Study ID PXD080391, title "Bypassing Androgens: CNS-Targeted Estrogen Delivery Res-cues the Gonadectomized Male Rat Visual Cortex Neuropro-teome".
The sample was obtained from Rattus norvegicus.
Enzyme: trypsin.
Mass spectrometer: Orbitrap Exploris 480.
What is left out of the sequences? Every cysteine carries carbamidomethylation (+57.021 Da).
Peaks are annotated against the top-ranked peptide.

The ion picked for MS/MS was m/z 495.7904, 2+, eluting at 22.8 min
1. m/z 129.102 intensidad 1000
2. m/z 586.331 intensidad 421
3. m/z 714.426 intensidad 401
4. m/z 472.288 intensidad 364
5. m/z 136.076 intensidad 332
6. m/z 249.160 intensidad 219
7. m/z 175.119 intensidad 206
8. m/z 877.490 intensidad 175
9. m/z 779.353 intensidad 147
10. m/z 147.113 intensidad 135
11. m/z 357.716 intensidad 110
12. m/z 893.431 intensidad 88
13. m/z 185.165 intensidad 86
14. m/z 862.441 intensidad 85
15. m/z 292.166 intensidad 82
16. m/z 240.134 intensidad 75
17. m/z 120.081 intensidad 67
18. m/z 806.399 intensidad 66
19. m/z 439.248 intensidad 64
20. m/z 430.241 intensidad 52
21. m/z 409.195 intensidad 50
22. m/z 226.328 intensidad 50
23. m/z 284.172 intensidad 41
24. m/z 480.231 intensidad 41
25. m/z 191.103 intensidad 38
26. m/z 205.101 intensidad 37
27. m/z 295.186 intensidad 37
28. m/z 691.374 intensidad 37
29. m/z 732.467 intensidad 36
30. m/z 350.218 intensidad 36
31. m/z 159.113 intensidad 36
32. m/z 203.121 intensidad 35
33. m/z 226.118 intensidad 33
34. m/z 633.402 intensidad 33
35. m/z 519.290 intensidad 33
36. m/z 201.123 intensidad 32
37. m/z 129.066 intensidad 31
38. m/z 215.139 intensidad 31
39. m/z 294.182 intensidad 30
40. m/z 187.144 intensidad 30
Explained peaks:
y1	175.119
y4	472.288
y5	586.331
y6	714.426
y6(2+)	357.716
y7	877.490
y7(2+)	439.248
b4	519.290
y7-H2O(2+)	430.241
a2	249.160
int(SL)	201.123
int(YK)	292.166
Imm-Y	136.076
Leading candidate: IYKNPSLR [very high]
Error: +0.4 ppm | Bond coverage: 5 of 7 | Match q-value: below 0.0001 | Taxon: Rattus norvegicus | Order not fixed by the main ion series: P5-L7